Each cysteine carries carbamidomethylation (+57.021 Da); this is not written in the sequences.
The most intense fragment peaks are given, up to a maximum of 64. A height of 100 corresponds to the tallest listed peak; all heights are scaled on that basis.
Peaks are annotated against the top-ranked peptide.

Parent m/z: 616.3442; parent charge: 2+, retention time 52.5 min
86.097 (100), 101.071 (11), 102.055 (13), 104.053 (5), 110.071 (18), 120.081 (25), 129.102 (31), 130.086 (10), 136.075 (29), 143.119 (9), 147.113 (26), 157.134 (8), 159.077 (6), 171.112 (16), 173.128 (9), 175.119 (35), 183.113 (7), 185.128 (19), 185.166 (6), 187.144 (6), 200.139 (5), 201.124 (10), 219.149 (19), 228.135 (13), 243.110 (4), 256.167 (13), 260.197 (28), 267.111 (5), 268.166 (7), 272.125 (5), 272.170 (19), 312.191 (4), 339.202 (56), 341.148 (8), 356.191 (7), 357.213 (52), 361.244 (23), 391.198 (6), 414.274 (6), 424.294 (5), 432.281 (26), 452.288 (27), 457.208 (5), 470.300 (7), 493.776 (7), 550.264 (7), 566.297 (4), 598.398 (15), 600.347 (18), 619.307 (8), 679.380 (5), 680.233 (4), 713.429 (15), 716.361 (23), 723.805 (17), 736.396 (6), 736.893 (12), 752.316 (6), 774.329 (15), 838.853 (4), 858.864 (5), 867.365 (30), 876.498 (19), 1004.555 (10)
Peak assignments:
175.119 y1
272.170 y2
600.347 y5
713.429 y6
357.213 y6(2+)
876.498 y7
1004.555 y8
228.135 b2
356.191 b3
493.776 y8-H2O(2+)
200.139 a2
312.191 internal TIP
391.198 internal YIN
86.097 immonium L/I
101.071 immonium Q
136.075 immonium Y
Peptide candidates:
- LNQYINTIPR	0.99
Mods: none | Molecular formula: C55H90N16O16 | Calculated mass: 1230.6721 Da | Bond coverage: 6 of 9 | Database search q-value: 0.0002 | Order not shown by the fragments: L1-N2, N6-I8

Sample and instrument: The digest was prepared with trypsin. How were the spectra acquired? On Q Exactive HF-X, using HCD.